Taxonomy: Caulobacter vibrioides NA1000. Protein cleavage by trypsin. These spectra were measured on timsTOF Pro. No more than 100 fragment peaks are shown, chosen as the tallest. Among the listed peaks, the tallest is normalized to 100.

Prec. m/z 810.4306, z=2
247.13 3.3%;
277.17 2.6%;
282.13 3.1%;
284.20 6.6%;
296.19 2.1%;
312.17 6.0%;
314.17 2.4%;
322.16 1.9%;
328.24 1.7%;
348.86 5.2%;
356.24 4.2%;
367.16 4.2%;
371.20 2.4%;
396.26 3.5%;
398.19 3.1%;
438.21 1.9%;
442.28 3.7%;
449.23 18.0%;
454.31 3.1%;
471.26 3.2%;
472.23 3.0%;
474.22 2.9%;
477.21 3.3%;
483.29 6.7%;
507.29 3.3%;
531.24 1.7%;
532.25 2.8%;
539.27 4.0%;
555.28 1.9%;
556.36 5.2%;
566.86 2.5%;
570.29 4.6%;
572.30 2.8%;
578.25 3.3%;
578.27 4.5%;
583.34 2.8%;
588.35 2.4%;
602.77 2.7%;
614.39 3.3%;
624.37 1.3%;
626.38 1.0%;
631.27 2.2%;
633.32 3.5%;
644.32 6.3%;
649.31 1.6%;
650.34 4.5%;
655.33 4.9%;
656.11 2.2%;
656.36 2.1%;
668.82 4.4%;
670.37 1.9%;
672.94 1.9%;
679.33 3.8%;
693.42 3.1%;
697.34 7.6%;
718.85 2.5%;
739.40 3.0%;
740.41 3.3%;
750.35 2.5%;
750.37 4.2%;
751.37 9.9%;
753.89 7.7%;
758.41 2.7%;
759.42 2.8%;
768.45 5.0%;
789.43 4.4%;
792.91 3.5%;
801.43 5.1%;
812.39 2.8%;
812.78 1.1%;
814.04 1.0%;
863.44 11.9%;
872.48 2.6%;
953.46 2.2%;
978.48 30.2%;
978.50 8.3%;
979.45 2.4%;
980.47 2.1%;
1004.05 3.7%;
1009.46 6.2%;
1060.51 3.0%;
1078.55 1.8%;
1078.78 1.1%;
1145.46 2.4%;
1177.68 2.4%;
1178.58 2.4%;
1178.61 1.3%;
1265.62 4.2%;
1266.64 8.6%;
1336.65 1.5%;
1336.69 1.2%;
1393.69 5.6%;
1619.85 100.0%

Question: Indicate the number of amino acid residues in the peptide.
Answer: Its length is 15 residues.

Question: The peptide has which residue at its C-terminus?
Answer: Arginine, symbol R.

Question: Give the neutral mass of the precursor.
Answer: Multiplying (m/z − 1.00728) by 2 gives a neutral mass of 1618.847 Da.

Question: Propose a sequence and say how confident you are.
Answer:
#1 LLGASTVDLTAEHHR - very high

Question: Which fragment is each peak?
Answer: 978.48 is y(8); 449.23 is y(3); 863.44 is y(7); 753.89 is y(14)^2+; 697.34 is y(13)^2+; 284.20 is b(3); 312.17 is y(2); 1393.69 is y(13); 801.43 is precursor-H2O^2+; 578.27 is y(4); 668.82 is y(12)^2+; 1265.62 is y(11); 539.27 is y(9)^2+; 633.32 is y(11)^2+; 1060.51 is y(9)-NH3; 739.40 is b(8)-H2O; 750.35 is y(6); 1178.58 is y(10); 649.31 is y(5); 1336.65 is y(12); 624.37 is b(7)-H2O

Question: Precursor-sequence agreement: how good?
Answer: Error in ppm: +2.4 (calculated m/z 810.4286).

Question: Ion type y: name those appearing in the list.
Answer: y2, y3, y4, y5, y6, y7, y8, y9, y10, y11, y12, y13 and y14.

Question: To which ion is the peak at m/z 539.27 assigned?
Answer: The signal at m/z 539.27 corresponds to y(9)^2+, namely the last 9 residues (VDLTAEHHR), charge 2+.